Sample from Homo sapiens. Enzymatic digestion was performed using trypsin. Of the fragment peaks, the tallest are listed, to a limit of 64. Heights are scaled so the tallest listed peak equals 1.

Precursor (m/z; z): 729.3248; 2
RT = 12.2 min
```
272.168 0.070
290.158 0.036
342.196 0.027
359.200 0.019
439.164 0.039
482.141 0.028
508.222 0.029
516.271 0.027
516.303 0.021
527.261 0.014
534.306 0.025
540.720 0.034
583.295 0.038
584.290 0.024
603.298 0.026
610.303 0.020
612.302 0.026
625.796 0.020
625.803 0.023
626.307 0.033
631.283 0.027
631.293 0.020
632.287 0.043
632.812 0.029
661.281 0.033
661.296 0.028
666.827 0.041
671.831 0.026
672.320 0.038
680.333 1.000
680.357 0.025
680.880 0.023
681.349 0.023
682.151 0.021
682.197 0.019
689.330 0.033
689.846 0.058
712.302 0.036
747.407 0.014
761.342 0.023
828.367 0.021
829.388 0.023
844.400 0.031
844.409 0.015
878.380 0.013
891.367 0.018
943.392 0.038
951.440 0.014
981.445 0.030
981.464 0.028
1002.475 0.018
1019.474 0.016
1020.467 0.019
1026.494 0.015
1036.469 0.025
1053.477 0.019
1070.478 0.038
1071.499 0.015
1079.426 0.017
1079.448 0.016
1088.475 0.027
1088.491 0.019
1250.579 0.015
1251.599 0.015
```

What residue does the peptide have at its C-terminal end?
Arginine, written R.

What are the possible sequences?
HGLAHDEMKS(+79.97)PR - confident, 99%

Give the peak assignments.
y2: 272.168
b3-H2O: 290.158
y3: 439.164
b5: 516.271
y10-H3PO4²⁺: 583.295
a6: 603.298
b6: 631.293
y10²⁺: 632.287
precursor-H3PO4²⁺: 680.333
y7-H3PO4: 844.400
b8: 891.367
y8-H3PO4: 981.464
b9: 1019.474
y8: 1079.426
b10-H3PO4: 1088.491

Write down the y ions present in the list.
y2, y3, y8 and y10.